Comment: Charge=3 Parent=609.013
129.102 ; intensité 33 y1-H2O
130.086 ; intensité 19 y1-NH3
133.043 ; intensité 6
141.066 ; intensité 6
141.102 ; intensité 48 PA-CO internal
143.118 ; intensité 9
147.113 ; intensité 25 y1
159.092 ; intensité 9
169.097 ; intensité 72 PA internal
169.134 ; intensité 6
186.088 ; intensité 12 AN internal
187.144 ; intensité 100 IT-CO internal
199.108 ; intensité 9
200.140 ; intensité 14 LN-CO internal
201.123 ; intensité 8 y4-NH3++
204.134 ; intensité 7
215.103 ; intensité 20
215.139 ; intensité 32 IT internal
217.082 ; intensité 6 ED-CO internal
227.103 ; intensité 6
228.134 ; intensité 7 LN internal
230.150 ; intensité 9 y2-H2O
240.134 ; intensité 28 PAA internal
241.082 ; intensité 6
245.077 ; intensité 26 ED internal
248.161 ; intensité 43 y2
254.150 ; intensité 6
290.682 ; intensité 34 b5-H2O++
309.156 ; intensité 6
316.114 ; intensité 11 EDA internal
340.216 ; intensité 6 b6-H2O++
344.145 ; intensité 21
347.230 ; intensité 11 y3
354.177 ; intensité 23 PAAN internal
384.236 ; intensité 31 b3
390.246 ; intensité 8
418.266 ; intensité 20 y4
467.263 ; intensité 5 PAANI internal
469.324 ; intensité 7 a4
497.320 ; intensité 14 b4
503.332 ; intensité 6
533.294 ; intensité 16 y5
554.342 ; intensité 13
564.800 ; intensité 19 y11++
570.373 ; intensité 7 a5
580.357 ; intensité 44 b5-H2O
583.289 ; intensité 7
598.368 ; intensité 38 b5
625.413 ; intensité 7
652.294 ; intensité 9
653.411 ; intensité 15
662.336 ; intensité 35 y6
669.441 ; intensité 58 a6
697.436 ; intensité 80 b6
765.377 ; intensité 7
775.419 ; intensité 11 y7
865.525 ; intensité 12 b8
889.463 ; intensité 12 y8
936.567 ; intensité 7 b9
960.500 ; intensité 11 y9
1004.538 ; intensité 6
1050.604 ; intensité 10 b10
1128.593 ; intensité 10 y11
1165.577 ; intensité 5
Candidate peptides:
#1 RLNITVPAANIEDAVTK | firm
Mods: none | Elemental formula: C79H137N23O26 | Bonds covered: 13 of 16 | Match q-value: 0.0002 | Protein: Trigger factor (tig, A0A191W2Z4) | Location: 14-30 | Organism: Vibrio anguillarum | Stretches of unproven order: R1-N3, P7-A8

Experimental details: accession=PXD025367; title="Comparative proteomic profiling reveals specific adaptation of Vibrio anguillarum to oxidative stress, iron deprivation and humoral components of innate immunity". Species of origin: Vibrio anguillarum. Cultures in LB with 2% salt (LBs20) at 25°C harvested at several OD600 values or grown in M9va with salmon serum; pellet and secretome separated, bead homogenization, TCA precipitation, trypsin digestion, nanoLC-MS/MS on Ultimate 3000 with Q Exactive. The enzyme used for digestion was trypsin. Spectra from Q Exactive, fragmentation method HCD.